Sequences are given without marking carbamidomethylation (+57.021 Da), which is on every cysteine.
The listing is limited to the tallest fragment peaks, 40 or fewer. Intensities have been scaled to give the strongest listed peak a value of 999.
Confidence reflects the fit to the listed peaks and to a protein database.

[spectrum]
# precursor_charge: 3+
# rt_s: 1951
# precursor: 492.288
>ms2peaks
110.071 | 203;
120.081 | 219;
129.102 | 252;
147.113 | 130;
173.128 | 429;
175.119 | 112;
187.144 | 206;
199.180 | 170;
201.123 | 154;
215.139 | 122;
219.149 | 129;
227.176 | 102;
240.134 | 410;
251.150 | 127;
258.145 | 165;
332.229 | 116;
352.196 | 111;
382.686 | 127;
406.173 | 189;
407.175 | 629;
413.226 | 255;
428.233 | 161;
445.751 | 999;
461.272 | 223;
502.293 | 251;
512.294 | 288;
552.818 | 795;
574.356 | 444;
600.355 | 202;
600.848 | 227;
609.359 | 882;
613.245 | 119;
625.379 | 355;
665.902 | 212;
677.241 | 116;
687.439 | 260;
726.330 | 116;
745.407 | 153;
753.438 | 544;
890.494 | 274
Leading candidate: GSLLTIHQIVHTR (99%)
Mods: none
Formula: C65H111N21O18
Calculated monoisotopic mass: 1473.8416 Da
Measured neutral mass: 1473.842 Da
Peak labels: 445.75: y7 2+, 609.36: y10 2+, 552.82: y9 2+, 753.44: y6, 173.13: int SL-CO, 240.13: b3-H2O, 625.38: y5, 512.29: y4, 890.49: y7, 413.23: y3, 502.29: y8 2+, 600.85: y10-NH3 2+, 665.90: y11 2+, 187.14: int LT-CO, 110.07: imm H, 199.18: int LL-CO, 258.15: b3, 201.12: int SL, 251.15: int IH, 215.14: int LT, 175.12: y1, 352.20: int TIH, 227.18: int LL

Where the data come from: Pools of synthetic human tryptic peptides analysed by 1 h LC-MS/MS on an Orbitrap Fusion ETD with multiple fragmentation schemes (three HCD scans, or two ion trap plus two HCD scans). Method used for fragmentation: HCD. Source: synthetic peptides.